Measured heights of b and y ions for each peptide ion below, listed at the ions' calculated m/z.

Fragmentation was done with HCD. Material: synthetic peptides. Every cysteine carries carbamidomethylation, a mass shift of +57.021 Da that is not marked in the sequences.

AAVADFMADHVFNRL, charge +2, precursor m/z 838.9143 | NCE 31
132.102|0.019 [y1]
143.081|0.239 [b2]
242.150|0.727 [b3]
288.203|0.062 [y2]
313.187|0.178 [b4]
402.246|0.192 [y3]
428.214|0.260 [b5]
450.738|0.032 [y7++]
486.257|0.071 [y8++]
549.314|0.582 [y4]
551.777|0.133 [y9++]
575.282|0.195 [b6]
625.311|0.483 [y10++]
648.383|0.326 [y5]
682.824|0.233 [y11++]
706.323|0.088 [b7]
718.343|0.643 [y12++]
767.877|0.415 [y13++]
773.367|0.099 [b14++]
777.360|0.034 [b8]
785.442|1.000 [y6]
803.396|0.142 [y14++]
900.469|0.517 [y7]
971.506|0.774 [y8]
1029.446|0.127 [b10]
1102.546|0.591 [y9]
1128.514|0.094 [b11]
1249.615|0.431 [y10]
1275.583|0.037 [b12]
1364.642|0.419 [y11]
1435.679|0.395 [y12]
1534.747|0.040 [y13]

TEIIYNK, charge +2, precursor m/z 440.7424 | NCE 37
147.113|0.332 [y1]
231.098|1.000 [b2]
261.156|0.977 [y2]
344.182|0.078 [b3]
424.219|0.865 [y3]
537.303|0.349 [y4]
650.387|0.169 [y5]
779.430|0.023 [y6]

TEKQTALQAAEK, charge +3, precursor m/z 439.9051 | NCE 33
147.113|0.656 [y1]
231.098|0.203 [b2]
276.155|0.286 [y2]
294.653|0.053 [b5++]
330.172|0.085 [b6++]
347.193|0.402 [y3]
359.193|0.063 [b3]
418.230|1.000 [y4]
487.251|0.191 [b4]
546.288|0.704 [y5]
588.299|0.198 [b5]
659.372|0.791 [y6]
730.409|0.111 [y7]
772.420|0.069 [b7]
831.457|0.103 [y8]

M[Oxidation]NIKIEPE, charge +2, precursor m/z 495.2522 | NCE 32
148.060|0.064 [y1]
245.113|1.000 [y2]
262.086|0.131 [b2]
373.199|0.015 [b6++]
374.156|0.014 [y3]
375.170|0.208 [b3]
421.726|0.025 [b7++]
487.240|0.025 [y4]
503.265|0.030 [b4]
615.335|0.077 [y5]
616.349|0.091 [b5]
728.419|0.043 [y6]
745.391|0.196 [b6]
842.444|0.015 [b7]
842.462|0.015 [y7]

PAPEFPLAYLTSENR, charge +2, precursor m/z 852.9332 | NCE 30
169.097|0.182 [b2]
175.119|0.041 [y1]
289.162|0.070 [y2]
395.193|0.146 [b4]
505.237|0.046 [y4]
542.261|0.186 [b5]
582.306|0.125 [y10++]
606.284|0.111 [y5]
639.314|0.030 [b6]
655.841|0.183 [y11++]
719.368|0.133 [y6]
720.362|0.055 [y12++]
768.888|0.508 [y13++]
804.407|0.073 [y14++]
823.435|0.031 [b8]
882.432|0.193 [y7]
953.469|0.161 [y8]
1066.553|0.093 [y9]
1163.605|1.000 [y10]
1310.674|0.178 [y11]
1439.717|0.057 [y12]
1536.769|0.113 [y13]

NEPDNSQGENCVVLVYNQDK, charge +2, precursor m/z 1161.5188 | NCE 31
147.113|0.032 [y1]
244.093|0.106 [b2]
262.140|0.099 [y2]
341.146|0.026 [b3]
390.198|0.118 [y3]
504.241|0.392 [y4]
570.215|0.013 [b5]
657.247|0.035 [b6]
667.305|1.000 [y5]
766.373|0.446 [y6]
785.306|0.031 [b7]
842.328|0.056 [b8]
879.457|0.513 [y7]
971.370|0.026 [b9]
978.525|0.256 [y8]
1039.976|0.154 [y18++]
1077.594|0.066 [y9]
1085.413|0.014 [b10]
1237.625|0.075 [y10]
1351.667|0.115 [y11]
1443.580|0.012 [b13]
1480.710|0.030 [y12]
1537.732|0.147 [y13]
1665.790|0.017 [y14]
1752.822|0.035 [y15]
1866.865|0.012 [y16]

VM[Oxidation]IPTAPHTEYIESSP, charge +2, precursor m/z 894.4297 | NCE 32
116.071|0.366 [y1]
203.103|0.196 [y2]
247.111|1.000 [b2]
290.135|0.015 [y3]
360.195|0.245 [b3]
419.177|0.011 [y4]
457.248|0.008 [b4]
547.271|0.018 [b10++]
628.803|0.047 [b11++]
629.333|0.046 [b6]
685.345|0.010 [b12++]
749.866|0.012 [b13++]
863.444|0.012 [b8]
1062.474|0.013 [y9]
1093.535|0.050 [b10]
1159.527|0.026 [y10]
1256.598|0.071 [b11]
1331.611|0.009 [y12]
1369.682|0.055 [b12]
1428.664|0.092 [y13]
1498.725|0.063 [b13]
1541.748|0.020 [y14]
1585.757|0.020 [b14]
1672.789|0.020 [b15]

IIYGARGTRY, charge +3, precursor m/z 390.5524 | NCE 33
182.081|0.026 [y1]
227.175|0.030 [b2]
326.680|0.009 [y5++]
338.182|0.009 [y2]
362.198|0.008 [y6++]
390.709|1.000 [y7++]
439.230|0.013 [y3]
472.241|0.940 [y8++]
496.251|0.081 [y4]
528.783|0.525 [y9++]
780.411|0.011 [y7]

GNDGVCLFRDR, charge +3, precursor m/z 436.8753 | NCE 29
172.072|0.141 [b2]
175.119|0.213 [y1]
287.099|0.015 [b3]
297.161|0.064 [y4++]
353.703|0.131 [y5++]
433.719|1.000 [y6++]
483.253|0.323 [y7++]
511.764|0.795 [y8++]
569.277|0.644 [y9++]
866.430|0.018 [y6]

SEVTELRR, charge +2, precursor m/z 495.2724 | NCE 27
175.119|0.455 [y1]
217.082|0.566 [b2]
287.177|0.017 [y4++]
316.150|0.138 [b3]
331.220|0.026 [y2]
337.701|0.094 [y5++]
387.235|1.000 [y6++]
417.198|0.058 [b4]
444.304|0.178 [y3]
451.756|0.059 [y7++]
546.241|0.039 [b5]
573.347|0.053 [y4]
659.325|0.008 [b6]
674.394|0.155 [y5]
773.463|0.061 [y6]
815.426|0.262 [b7]

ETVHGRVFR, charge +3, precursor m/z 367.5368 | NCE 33
175.119|0.249 [y1]
231.098|0.016 [b2]
289.182|0.014 [y4++]
317.693|0.719 [y5++]
322.187|0.098 [y2]
386.222|1.000 [y6++]
421.256|0.118 [y3]
435.756|0.399 [y7++]
486.280|0.195 [y8++]
634.378|0.036 [y5]
771.437|0.012 [y6]

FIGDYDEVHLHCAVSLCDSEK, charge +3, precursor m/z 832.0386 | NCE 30
147.113|0.051 [y1]
261.160|0.149 [b2]
318.181|0.034 [b3]
363.187|0.098 [y3]
433.208|0.038 [b4]
478.214|0.043 [y4]
638.245|0.095 [y5]
653.282|0.035 [y11++]
709.824|0.043 [y12++]
751.329|0.038 [y6]
778.353|0.145 [y13++]
779.343|0.014 [b13++]
827.887|0.073 [y14++]
838.361|0.185 [y7]
892.409|0.103 [y15++]
937.430|0.068 [y8]
949.922|0.110 [y16++]
1008.467|0.078 [y9]
1031.454|0.191 [y17++]
1066.464|0.063 [b18++]
1088.967|0.096 [y18++]
1117.478|1.000 [y19++]
1168.497|0.097 [y10]
1174.020|0.061 [y20++]
1174.502|0.062 [b20++]
1305.556|0.150 [y11]
1418.640|0.059 [y12]
1555.699|0.053 [y13]

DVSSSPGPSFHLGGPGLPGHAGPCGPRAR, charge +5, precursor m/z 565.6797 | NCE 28
175.119|0.049 [y1]
215.103|0.401 [b2]
302.135|0.090 [b3]
360.182|0.117 [y10+++]
379.189|0.026 [y11+++]
389.167|0.017 [b4]
407.211|0.021 [y7++]
411.540|0.595 [y12+++]
435.722|0.112 [y8++]
449.235|0.015 [y13+++]
471.240|0.173 [y9++]
476.199|0.023 [b5]
500.593|0.071 [y15+++]
519.600|0.028 [y16+++]
538.607|0.047 [y17+++]
539.770|0.090 [y10++]
568.281|0.158 [y11++]
576.302|0.040 [y18+++]
616.807|1.000 [y12++]
621.988|0.097 [y19+++]
652.318|0.020 [b21+++]
671.011|0.031 [y20+++]
673.349|0.030 [y13++]
700.022|0.032 [y21+++]
701.860|0.049 [y14++]
716.362|0.025 [y6]
732.373|0.252 [y22+++]
750.386|0.092 [y15++]
751.380|0.375 [y23+++]
778.897|0.086 [y16++]
783.731|0.449 [y24+++]
807.408|0.393 [y17++]
812.742|0.065 [y25+++]
813.415|0.068 [y7]
863.950|0.124 [y18++]
932.479|0.062 [y19++]
1006.013|0.012 [y20++]
1006.485|0.022 [b22++]

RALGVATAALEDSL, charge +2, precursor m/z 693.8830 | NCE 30
132.102|0.241 [y1]
219.134|0.437 [y2]
370.724|0.251 [b8++]
406.243|0.551 [b9++]
462.785|0.191 [b10++]
497.319|0.195 [b5]
568.357|0.149 [b6]
628.336|0.102 [b13++]
669.404|0.267 [b7]
740.441|0.449 [b8]
811.478|1.000 [b9]
924.562|0.544 [b10]
1168.632|0.342 [b12]